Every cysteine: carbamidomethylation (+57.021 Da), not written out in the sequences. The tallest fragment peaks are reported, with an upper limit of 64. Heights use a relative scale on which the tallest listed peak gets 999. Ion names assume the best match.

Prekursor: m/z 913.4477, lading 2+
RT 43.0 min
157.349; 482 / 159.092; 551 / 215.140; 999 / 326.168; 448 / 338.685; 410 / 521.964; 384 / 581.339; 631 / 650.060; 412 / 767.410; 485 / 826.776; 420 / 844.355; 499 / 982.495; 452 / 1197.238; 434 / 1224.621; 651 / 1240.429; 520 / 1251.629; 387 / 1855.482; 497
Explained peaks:
* 159.092 = imm W
* 215.140 = a2
* 326.168 = b3-H2O
* 581.339 = y5
* 767.410 = y6
* 982.495 = y8
* 1224.621 = y10
Candidate: EITEEELNTWSSFLK
Estimated confidence: 0.90
PTMs: none | Elemental formula: C82H124N18O29 | Precursor error: +1.5 ppm | Explained intensity: 49% | Cleavages seen: 4 of 14 | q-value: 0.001 | Precursor neutral mass: 1824.881 Da

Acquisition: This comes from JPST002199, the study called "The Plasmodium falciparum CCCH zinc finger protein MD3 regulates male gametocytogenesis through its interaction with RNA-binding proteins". Conditions of this sample: organism: Plasmodium falciparum. The proteins were cleaved with trypsin. Fragmentation used: HCD.